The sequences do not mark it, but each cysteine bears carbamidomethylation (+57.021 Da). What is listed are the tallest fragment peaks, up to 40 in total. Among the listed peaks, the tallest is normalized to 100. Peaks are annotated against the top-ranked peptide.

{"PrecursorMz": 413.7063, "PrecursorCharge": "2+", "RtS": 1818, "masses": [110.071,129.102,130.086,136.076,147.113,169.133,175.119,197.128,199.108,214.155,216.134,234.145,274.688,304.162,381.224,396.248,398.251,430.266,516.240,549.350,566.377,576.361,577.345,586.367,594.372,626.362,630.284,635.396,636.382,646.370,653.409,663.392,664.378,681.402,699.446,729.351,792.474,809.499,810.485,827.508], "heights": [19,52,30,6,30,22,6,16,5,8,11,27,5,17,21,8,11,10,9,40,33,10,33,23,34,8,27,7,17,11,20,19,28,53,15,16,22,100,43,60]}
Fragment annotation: 175.119 is y1, 304.162 is y2, 516.240 is y4, 630.284 is y5, 729.351 is y6, 197.128 is b2, 169.133 is a2
Proposed sequence: PVNPDER - 80%
Measured neutral mass: 825.398 Da

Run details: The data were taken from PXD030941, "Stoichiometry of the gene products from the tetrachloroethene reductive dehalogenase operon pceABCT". Peptides were produced with trypsin as the protease. Mass spectrometer used: Orbitrap Exploris 480.